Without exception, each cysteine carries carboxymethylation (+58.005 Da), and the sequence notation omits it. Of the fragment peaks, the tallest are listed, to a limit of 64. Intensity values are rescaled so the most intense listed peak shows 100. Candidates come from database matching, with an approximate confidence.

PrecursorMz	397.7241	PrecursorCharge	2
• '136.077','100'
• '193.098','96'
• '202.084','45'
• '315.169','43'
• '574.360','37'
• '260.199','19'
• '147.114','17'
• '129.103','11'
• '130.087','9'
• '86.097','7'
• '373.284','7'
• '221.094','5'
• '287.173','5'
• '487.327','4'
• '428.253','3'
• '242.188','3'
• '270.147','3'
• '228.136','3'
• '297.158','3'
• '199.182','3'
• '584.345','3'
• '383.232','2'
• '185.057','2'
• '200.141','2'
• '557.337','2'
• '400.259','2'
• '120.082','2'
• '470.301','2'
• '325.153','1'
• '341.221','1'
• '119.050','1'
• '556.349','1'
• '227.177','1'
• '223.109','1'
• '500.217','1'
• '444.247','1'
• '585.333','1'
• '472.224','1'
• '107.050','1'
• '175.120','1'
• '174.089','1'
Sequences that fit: {"GYSNLLK": "firm"}
Backbone bonds with an ion: 5 of 6
Species: Mus musculus
Neutral mass: 793.434 Da
Ion assignments: 86.097 = L/I immonium | 129.103 = y1-H2O+ | 130.087 = y1-NH3+ | 136.077 = Y immonium | 147.114 = y1+ | 174.089 = internal-SN-CO | 193.098 = a2+ | 199.182 = internal-LL-CO | 200.141 = internal-NL-CO | 202.084 = internal-SN | 221.094 = b2+ | 227.177 = internal-LL | 228.136 = internal-NL | 242.188 = y2-H2O+ | 260.199 = y2+ | 297.158 = internal-SNL-H2O | 315.169 = internal-SNL | 341.221 = internal-NLL | 373.284 = y3+ | 428.253 = internal-SNLL | 470.301 = y4-NH3+ | 487.327 = y4+ | 556.349 = y5-H2O+ | 557.337 = y5-NH3+ | 574.360 = y5+

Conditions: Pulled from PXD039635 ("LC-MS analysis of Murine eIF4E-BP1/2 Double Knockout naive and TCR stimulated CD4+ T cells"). Sample: Mus musculus. Sample details: material: CD4+ T cells. Peptides were generated by digestion with trypsin. Instrument used: Orbitrap Fusion.